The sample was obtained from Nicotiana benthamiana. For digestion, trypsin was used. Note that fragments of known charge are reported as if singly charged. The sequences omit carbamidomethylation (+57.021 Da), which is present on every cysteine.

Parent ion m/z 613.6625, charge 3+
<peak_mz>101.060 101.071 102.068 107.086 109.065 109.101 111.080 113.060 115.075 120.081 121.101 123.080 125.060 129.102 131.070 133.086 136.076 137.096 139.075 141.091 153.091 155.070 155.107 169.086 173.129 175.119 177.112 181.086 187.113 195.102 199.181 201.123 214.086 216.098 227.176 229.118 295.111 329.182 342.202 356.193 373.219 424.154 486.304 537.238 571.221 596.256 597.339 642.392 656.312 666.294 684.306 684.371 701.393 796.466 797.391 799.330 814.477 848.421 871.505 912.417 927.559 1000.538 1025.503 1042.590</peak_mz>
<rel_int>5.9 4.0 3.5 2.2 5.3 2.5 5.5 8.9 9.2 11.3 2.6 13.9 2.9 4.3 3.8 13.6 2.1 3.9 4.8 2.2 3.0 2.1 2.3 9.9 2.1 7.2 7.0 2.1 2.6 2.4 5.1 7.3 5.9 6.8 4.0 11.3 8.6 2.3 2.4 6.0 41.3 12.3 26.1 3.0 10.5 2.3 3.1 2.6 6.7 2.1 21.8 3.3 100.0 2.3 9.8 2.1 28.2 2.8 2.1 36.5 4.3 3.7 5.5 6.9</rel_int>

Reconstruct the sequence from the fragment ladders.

Since the precursor at m/z 613.6625 has charge 3+, its neutral mass is 1837.966 Da.

y ladder, read from the C-terminal end, beginning with water plus a proton (19.018):
y1 175.119: +156.101 = R
y3 373.219: +198.100 = a gap that could be P + T
y4 486.304: +113.085 = L/I
y6 701.393: +215.089 = a gap that could be N + T, or Q + S
y7 814.477: +113.084 = L/I
y8 927.559: +113.082 = L/I
y9 1042.590: +115.031 = D
Interval from the last y ion to the full peptide (MH+): 796.38 = a stretch of undetermined residues

b series, N-terminal end first, starting from the mass of a proton (1.007):
b2 295.111: +294.104 = a gap that could be F + M(+15.99), or M + Y
b3 424.154: +129.043 = E
b4 571.221: +147.067 = F
b5 684.306: +113.085 = L/I
b6 797.391: +113.085 = L/I
b7 912.417: +115.026 = D
b8 1025.503: +113.086 = L/I

Sequence with mass gaps: [294.104 Da]EFLLDLL[215.089 Da]L[198.100 Da]R. L stands for leucine or isoleucine, which have the same mass.

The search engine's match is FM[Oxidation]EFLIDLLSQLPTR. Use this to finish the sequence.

294.104 = FM[Oxidation] (calculated 294.104)
215.089 = SQ (calculated 215.091)
198.100 = PT (calculated 198.100)
The whole peptide comes to 1837.965 Da, against 1837.966 measured.

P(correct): 99%
Peak assignments: 101.071 Imm-Q | 120.081 Imm-F | 173.129 internal-LS-CO | 175.119 y1 | 187.113 y3++ | 199.181 internal-LI-CO | 201.123 internal-LS | 216.098 internal-SQ | 227.176 internal-LI | 229.118 internal-ID | 295.111 b2 | 329.182 internal-LSQ | 342.202 internal-LID | 356.193 y3-NH3 | 373.219 y3 | 424.154 b3 | 486.304 y4 | 537.238 internal-M[Oxidation]EFL | 571.221 b4 | 597.339 y5-NH3 | 656.312 a5 | 666.294 b5-H2O | 684.306 b5 | 684.371 y6-NH3 | 701.393 y6 | 796.466 y7-H2O | 797.391 b6 | 814.477 y7 | 848.421 b7-CH4SO | 912.417 b7 | 927.559 y8 | 1025.503 b8 | 1042.590 y9